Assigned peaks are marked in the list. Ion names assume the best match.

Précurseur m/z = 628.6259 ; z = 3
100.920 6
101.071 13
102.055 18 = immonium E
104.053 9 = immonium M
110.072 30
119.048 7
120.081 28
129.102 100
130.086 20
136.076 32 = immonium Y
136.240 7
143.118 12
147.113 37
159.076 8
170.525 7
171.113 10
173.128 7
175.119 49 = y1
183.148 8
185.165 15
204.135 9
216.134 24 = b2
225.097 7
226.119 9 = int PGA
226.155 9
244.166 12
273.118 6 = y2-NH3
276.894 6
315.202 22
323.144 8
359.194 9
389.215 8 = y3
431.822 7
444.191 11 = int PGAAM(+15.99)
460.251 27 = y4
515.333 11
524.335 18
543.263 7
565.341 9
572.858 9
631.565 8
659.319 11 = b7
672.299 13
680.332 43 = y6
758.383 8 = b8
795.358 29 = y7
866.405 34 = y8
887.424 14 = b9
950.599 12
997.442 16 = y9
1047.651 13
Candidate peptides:
- SKPGAAM(+15.99)VEMADGYAVDR, 99%
Mods: oxidation on M7
Calculated monoisotopic mass: 1882.8553 Da
Error: +0.3 ppm
Share of listed intensity explained: 41%
Bond coverage: 10 of 17
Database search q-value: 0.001
Protein's organism: Homo sapiens
Neutral mass: 1882.856 Da

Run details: This one is from Homo sapiens. The sample: strain: VCaP; material: prostate cancer cell line. The digest was prepared with trypsin. The measurements used Q Exactive Plus as the mass spectrometer and HCD for fragmentation.